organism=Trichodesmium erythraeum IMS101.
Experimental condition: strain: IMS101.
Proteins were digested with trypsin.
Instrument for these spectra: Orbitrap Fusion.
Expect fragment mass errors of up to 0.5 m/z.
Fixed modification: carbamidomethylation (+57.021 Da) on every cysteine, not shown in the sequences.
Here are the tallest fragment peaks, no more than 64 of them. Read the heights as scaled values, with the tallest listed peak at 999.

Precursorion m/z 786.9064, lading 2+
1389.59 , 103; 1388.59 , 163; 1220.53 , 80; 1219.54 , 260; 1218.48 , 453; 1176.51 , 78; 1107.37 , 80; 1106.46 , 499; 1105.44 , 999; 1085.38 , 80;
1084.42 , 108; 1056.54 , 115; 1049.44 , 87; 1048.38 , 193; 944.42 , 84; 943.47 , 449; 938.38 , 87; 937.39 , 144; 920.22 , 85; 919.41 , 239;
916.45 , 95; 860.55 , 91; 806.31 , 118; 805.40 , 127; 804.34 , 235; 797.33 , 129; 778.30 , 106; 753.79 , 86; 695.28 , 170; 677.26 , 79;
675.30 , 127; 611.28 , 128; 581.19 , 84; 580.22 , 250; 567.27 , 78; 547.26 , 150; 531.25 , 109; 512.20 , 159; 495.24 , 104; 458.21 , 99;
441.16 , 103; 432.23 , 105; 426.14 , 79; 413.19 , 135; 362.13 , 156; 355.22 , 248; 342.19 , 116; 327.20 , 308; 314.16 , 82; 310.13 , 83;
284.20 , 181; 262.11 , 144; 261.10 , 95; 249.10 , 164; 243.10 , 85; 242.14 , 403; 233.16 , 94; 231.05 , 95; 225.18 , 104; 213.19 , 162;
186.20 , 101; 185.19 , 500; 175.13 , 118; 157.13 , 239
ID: AIGLLGEDEQGMALR, probability 99%
Calculated mass: 1571.7977 Da
Mass error: +0.3 ppm
Matched intensity: 52%
Bond coverage: 10 of 14
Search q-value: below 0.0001
Species: Trichodesmium erythraeum
Measured neutral mass: 1571.798 Da
Stretches of unproven order: A1-I2, G11-L14
Labelled peaks:
1389.59 , 103 <y13+i>; 1388.59 , 163 <y13>; 1220.53 , 80 <?>; 1219.54 , 260 <y11+i>; 1218.48 , 453 <y11>; 1176.51 , 78 <?>; 1107.37 , 80 <?>; 1106.46 , 499 <y10+i>; 1105.44 , 999 <y10>; 1085.38 , 80 <?>;
1084.42 , 108 <?>; 1056.54 , 115 <?>; 1049.44 , 87 <y9+i>; 1048.38 , 193 <y9>; 944.42 , 84 <?>; 943.47 , 449 <?>; 938.38 , 87 <?>; 937.39 , 144 <?>; 920.22 , 85 <y8+i>; 919.41 , 239 <y8>;
916.45 , 95 <?>; 860.55 , 91 <?>; 806.31 , 118 <?>; 805.40 , 127 <y7+i>; 804.34 , 235 <y7>; 797.33 , 129 <?>; 778.30 , 106 <?>; 753.79 , 86 <?>; 695.28 , 170 <?>; 677.26 , 79 <?>;
675.30 , 127 <y6>; 611.28 , 128 <?>; 581.19 , 84 <?>; 580.22 , 250 <?>; 567.27 , 78 <?>; 547.26 , 150 <y5>; 531.25 , 109 <?>; 512.20 , 159 <?>; 495.24 , 104 <?>; 458.21 , 99 <?>;
441.16 , 103 <?>; 432.23 , 105 <?>; 426.14 , 79 <?>; 413.19 , 135 <?>; 362.13 , 156 <?>; 355.22 , 248 <b4>; 342.19 , 116 <y3-17>; 327.20 , 308 <a4>; 314.16 , 82 <?>; 310.13 , 83 <?>;
284.20 , 181 <?>; 262.11 , 144 <?>; 261.10 , 95 <?>; 249.10 , 164 <?>; 243.10 , 85 <?>; 242.14 , 403 <b3>; 233.16 , 94 <?>; 231.05 , 95 <?>; 225.18 , 104 <?>; 213.19 , 162 <?>;
186.20 , 101 <?>; 185.19 , 500 <b2>; 175.13 , 118 <y1>; 157.13 , 239 <a2>